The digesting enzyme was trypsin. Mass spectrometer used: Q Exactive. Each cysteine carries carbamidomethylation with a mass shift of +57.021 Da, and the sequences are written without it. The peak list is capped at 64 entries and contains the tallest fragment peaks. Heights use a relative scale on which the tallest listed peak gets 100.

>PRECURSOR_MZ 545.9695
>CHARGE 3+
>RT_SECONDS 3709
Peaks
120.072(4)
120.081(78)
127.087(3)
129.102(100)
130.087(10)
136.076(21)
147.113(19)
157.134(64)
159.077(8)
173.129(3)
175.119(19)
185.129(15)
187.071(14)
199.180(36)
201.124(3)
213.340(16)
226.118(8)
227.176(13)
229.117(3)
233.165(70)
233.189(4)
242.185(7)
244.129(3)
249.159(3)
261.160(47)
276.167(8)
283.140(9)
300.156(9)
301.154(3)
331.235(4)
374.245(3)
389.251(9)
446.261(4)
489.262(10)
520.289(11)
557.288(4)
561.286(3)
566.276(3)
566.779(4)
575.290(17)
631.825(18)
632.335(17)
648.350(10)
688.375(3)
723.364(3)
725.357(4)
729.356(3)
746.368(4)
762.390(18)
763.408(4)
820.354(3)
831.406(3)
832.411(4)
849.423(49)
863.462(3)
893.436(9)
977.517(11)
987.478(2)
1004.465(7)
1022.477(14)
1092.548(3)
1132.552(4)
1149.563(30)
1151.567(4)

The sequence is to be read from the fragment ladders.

Precursor at m/z 545.9695 and 3+, hence neutral mass 1634.887 Da.

From the C-terminus, the y series, with water plus one proton (19.018) as its origin:
y1 175.119: +156.101 = R
y2 276.167: +101.048 = T
y3 389.251: +113.084 = L/I
y4 520.289: +131.038 = M
y5 648.350: +128.061 = Q
y6 762.390: +114.040 = N
y7 849.423: +87.033 = S
y8 977.517: +128.094 = K
y9 1092.548: +115.031 = D
y10 1149.563: +57.015 = G
From the last y ion to the whole peptide (MH+): 486.33 = a gap, not read here

b ladder from the N-terminus, baseline proton = 1.007:
b2 261.160: +260.153 = perhaps F + L/I (order unknown)
b3 374.245: +113.085 = L/I

Joining the ladders at b 374.245 and y 1149.563: 113.09 = L/I

Sequence with mass gaps: [260.153]LLGDKSNQMLTR. Leu and Ile weigh the same, so both are written L.

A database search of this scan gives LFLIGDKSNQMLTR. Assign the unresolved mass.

260.153 Da is LF, whose residues add up to 260.152.
The peptide's calculated mass is 1634.881 Da.

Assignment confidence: 0.99
Ion assignments:
m/z 120.08: imm(F)
m/z 175.12: y1+
m/z 199.18: int. LI-CO
m/z 227.18: int. LI
m/z 233.17: a2+
m/z 244.13: int. DK
m/z 261.16: b2+
m/z 276.17: y2+
m/z 374.25: b3+
m/z 389.25: y3+
m/z 489.26: y8++
m/z 520.29: y4+
m/z 566.28: y10-H2O++
m/z 566.78: y10-NH3++
m/z 575.29: y10++
m/z 631.83: y11++
m/z 648.35: y5+
m/z 688.38: y12++
m/z 762.39: y6+
m/z 831.41: y7-H2O+
m/z 832.41: y7-NH3+
m/z 849.42: y7+
m/z 977.52: y8+
m/z 1092.55: y9+
m/z 1132.55: y10-NH3+
m/z 1149.56: y10+
Likely co-fragmented peptide: ALDALKEFNADDAIK, 3+, precursor 545.29. Ions: y1+ 147.11, b2+ 185.13, b3+ 300.16, y3+ 331.24, y4+ 446.26, y5+ 561.29, y7+ 746.37, y8+ 893.44, y9+ 1022.48